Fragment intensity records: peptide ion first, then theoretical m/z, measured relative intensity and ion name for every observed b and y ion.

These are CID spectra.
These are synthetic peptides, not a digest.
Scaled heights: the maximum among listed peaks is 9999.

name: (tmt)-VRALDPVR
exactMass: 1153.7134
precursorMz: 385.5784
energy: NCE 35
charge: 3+
masses: [392.75, 371.24, 490.81, 175.12, 243.17, 335.23, 441.27, 278.69, 486.27]
heights: [9999, 4499, 1000, 700, 400, 300, 300, 200, 200]
annotation: ["b5 2+", "y3", "b7 2+", "y1", "b2 2+", "b4 2+", "b6 2+", "b3 2+", "y4"]

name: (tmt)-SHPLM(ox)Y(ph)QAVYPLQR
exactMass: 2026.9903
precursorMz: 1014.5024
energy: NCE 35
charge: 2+
masses: [974.54, 676.38, 513.31, 846.48, 1352.63, 1515.69, 1574.74, 454.26, 1182.52, 856.40, 927.45, 1853.89, 775.45, 787.88, 416.26, 664.40, 1477.69, 739.35, 1054.46, 1217.57, 317.20, 627.28, 811.43, 863.42, 1253.56, 1364.61, 1711.80, 423.75, 487.77, 551.31, 591.76, 758.35, 806.88, 609.29, 1725.83]
heights: [9999, 4699, 3999, 3300, 2800, 2700, 2600, 2199, 1899, 1000, 900, 800, 700, 700, 600, 600, 600, 400, 400, 400, 300, 300, 300, 300, 300, 300, 300, 200, 200, 200, 200, 200, 200, 100, 100]
annotation: ["y8", "y5", "y4", "y7", "b9", "b10", "y12", "b2", "b7", "y13 2+", "b13 2+", "b13", "y6", "y12 2+", "y3", "b4", "y11", "y11 2+", "b6", "y9", "b1", "b8 2+", "b5", "b12 2+", "b8", "y10", "y13", "y7 2+", "y8 2+", "b3", "b7 2+", "b10 2+", "b11 2+", "y9 2+", "b12"]

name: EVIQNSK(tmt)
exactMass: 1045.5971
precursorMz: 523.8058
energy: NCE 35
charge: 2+
masses: [409.75, 376.28, 463.31, 577.35, 705.41, 353.21, 470.26, 671.34, 229.12, 584.30, 342.20, 459.28, 818.49, 917.56]
heights: [9999, 8085, 7646, 7353, 4118, 3088, 3088, 2646, 2206, 2206, 1911, 1617, 1177, 441]
annotation: ["y5 2+", "y1", "y2", "y3", "y4", "y4 2+", "b4", "b6", "b2", "b5", "b3", "y6 2+", "y5", "y6"]

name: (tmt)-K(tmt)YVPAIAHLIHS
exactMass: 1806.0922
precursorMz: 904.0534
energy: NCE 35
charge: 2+
masses: [783.00, 669.92, 726.46, 851.53, 601.39, 1201.77, 849.56, 1130.73, 1451.91, 1338.83, 1565.00, 565.87, 958.55, 1017.65, 587.43, 750.49, 606.34, 677.37, 356.19, 469.28, 529.31, 790.46, 861.49, 1057.62, 1220.68]
heights: [9999, 8598, 8197, 5297, 3798, 2700, 1800, 1200, 900, 800, 700, 600, 600, 600, 500, 500, 400, 300, 200, 200, 200, 200, 200, 200, 200]
annotation: ["b10 2+", "b8 2+", "b9 2+", "b11 2+", "b7 2+", "b7", "b3", "b6", "b9", "b8", "b10", "b6 2+", "y9", "b5", "b1", "b2", "y5", "y6", "y3", "y4", "y10 2+", "y7", "y8", "y10", "y11"]

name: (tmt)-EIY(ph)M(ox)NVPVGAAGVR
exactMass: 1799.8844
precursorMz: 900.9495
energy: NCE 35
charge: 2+
masses: [726.43, 1075.47, 862.36, 530.30, 359.21, 825.49, 1271.59, 331.21, 472.30, 715.33, 976.40, 1329.60, 473.28, 1442.69, 402.25, 1626.78, 939.54, 1399.65, 1086.57, 1470.69, 1328.62, 629.37, 1527.71, 274.19]
heights: [9999, 5497, 4599, 2300, 1700, 1200, 1200, 1000, 1000, 1000, 900, 900, 800, 700, 600, 600, 500, 500, 400, 400, 300, 200, 200, 100]
annotation: ["y8", "b6", "b4", "y6", "b1", "y9", "b8", "y3", "b2", "b3", "b5", "y12", "y5", "y13", "y4", "b13", "y10", "b10", "y11", "b11", "b9", "y7", "b12", "y2"]

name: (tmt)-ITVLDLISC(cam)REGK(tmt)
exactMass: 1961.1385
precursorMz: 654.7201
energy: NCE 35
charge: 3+
masses: [596.34, 771.48, 810.45, 433.30, 884.57, 562.34, 543.37, 710.40, 343.25, 997.65, 444.30, 759.93, 765.43, 483.26, 700.91, 965.50, 376.28, 359.72, 439.74, 539.80, 656.45, 793.94, 1084.68, 1078.59, 1191.67]
heights: [9999, 7499, 4299, 1300, 1300, 1200, 1100, 900, 800, 600, 500, 500, 500, 400, 400, 400, 300, 200, 200, 200, 200, 200, 200, 100, 100]
annotation: ["y8 2+", "b5", "y12 2+", "y2", "b6", "y3", "b3", "y10 2+", "b1", "b7", "b2", "y11 2+", "b11 2+", "y6 2+", "b10 2+", "y6", "y1", "y4 2+", "y5 2+", "y7 2+", "b4", "b12 2+", "b8", "y7", "y8"]